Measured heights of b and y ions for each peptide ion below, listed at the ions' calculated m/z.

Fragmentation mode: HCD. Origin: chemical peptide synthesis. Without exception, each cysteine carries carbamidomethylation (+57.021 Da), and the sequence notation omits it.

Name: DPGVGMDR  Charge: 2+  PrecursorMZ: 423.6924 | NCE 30
175.119 [20] (y1)
213.087 [25] (b2)
270.108 [43] (b3)
290.146 [2] (y2)
366.179 [30] (y7(2+))
369.177 [4] (b4)
421.186 [6] (y3)
426.198 [1] (b5)
478.208 [100] (y4)
577.276 [23] (y5)
634.298 [69] (y6)
731.350 [2] (y7)

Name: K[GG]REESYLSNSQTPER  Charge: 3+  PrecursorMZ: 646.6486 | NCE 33
175.119 [17] (y1)
304.162 [2] (y2)
315.664 [1] (y5(2+))
359.180 [1] (y6(2+))
372.685 [6] (b5(2+))
399.246 [2] (b2)
401.214 [60] (y3)
454.217 [19] (b6(2+))
459.717 [2] (y8(2+))
502.262 [56] (y4)
510.759 [11] (b7(2+))
528.289 [1] (b3)
554.275 [8] (b8(2+))
611.297 [3] (b9(2+))
630.321 [40] (y5)
654.813 [5] (b10(2+))
657.331 [13] (b4)
717.353 [63] (y6)
744.363 [32] (b5)
769.366 [1] (b12(2+))
831.396 [53] (y7)
882.413 [2] (b14(2+))
907.427 [98] (b6)
918.428 [100] (y8)
1020.511 [31] (b7)
1031.512 [16] (y9)
1107.543 [11] (b8)
1194.575 [1] (y10)
1221.586 [7] (b9)
1308.618 [1] (b10)

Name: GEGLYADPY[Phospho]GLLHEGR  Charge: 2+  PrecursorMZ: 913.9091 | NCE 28
175.119 [2] (y1)
187.071 [3] (b2)
232.140 [7] (y2)
244.093 [16] (b3)
357.177 [10] (b4)
361.183 [6] (y3)
498.242 [12] (y4)
520.240 [8] (b5)
561.261 [27] (y9(2+))
591.277 [4] (b6)
611.326 [6] (y5)
618.774 [10] (y10(2+))
654.293 [9] (y11(2+))
706.304 [11] (b7)
735.824 [17] (y12(2+))
781.432 [6] (y7)
792.366 [2] (y13(2+))
820.877 [7] (y14(2+))
1024.461 [3] (y8)
1121.514 [100] (y9)
1216.492 [2] (b11)
1236.541 [30] (y10)
1307.578 [23] (y11)
1329.576 [3] (b12)
1470.641 [12] (y12)
1595.678 [2] (b14)

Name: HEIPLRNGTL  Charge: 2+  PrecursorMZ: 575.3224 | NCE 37
132.102 [7] (y1)
267.109 [75] (b2)
380.193 [15] (b3)
560.315 [5] (y5)
770.452 [100] (y7)
860.474 [3] (b7)
883.536 [55] (y8)
1012.579 [40] (y9)

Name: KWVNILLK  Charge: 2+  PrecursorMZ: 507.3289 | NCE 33
147.113 [79] (y1)
260.197 [43] (y2)
315.182 [8] (b2)
373.281 [25] (y3)
414.250 [6] (b3)
443.281 [2] (y7(2+))
486.365 [9] (y4)
528.293 [8] (b4)
600.408 [23] (y5)
641.377 [42] (b5)
699.476 [87] (y6)
754.461 [36] (b6)
867.545 [13] (b7)
885.556 [100] (y7)

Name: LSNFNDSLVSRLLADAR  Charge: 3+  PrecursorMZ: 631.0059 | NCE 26
201.123 [25] (b2)
246.156 [44] (y2)
315.166 [10] (b3)
432.220 [6] (y4)
451.264 [8] (y8(2+))
462.235 [7] (b4)
500.799 [9] (y9(2+))
545.304 [4] (y5)
557.341 [7] (y10(2+))
600.857 [22] (y11(2+))
658.370 [28] (y12(2+))
673.857 [2] (b12(2+))
715.392 [84] (y13(2+))
788.926 [66] (y14(2+))
823.431 [6] (b15(2+))
845.947 [100] (y15(2+))
889.463 [86] (y16(2+))

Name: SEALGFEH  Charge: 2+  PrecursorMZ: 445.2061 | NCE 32
156.077 [98] (y1)
217.082 [100] (b2)
285.119 [27] (y2)
288.119 [31] (b3)
301.650 [2] (y5(2+))
432.188 [10] (y3)
489.209 [52] (y4)
602.293 [21] (y5)
673.330 [36] (y6)

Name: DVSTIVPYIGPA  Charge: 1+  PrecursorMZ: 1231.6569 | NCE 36
187.108 [100] (y2)
215.103 [85] (b2)
244.129 [35] (y3)
302.135 [9] (b3)
357.213 [12] (y4)
403.182 [18] (b4)
516.266 [9] (b5)
520.277 [3] (y5)
615.335 [3] (b6)
617.329 [14] (y6)
716.398 [2] (y7)

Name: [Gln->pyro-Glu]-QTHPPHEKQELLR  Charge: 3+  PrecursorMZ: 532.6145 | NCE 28
175.119 [3] (y1)
288.203 [1] (y2)
341.159 [2] (b6(2+))
350.146 [40] (b3)
393.745 [4] (y6(2+))
401.287 [3] (y3)
405.680 [2] (b7(2+))
447.199 [2] (b4)
458.267 [4] (y7(2+))
469.728 [8] (b8(2+))
526.796 [12] (y8(2+))
530.330 [6] (y4)
533.757 [4] (b9(2+))
575.322 [16] (y9(2+))
598.278 [2] (b10(2+))
623.849 [100] (y10(2+))
654.820 [1] (b11(2+))
658.388 [10] (y5)
681.310 [4] (b6)
786.483 [3] (y6)
810.353 [2] (b7)
915.526 [2] (y7)

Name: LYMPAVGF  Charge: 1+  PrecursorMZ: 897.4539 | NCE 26
277.155 [14] (b2)
322.176 [11] (y3)
408.195 [6] (b3)
490.266 [100] (y5)
576.285 [10] (b5)
621.307 [21] (y6)
675.353 [26] (b6)
732.375 [9] (b7)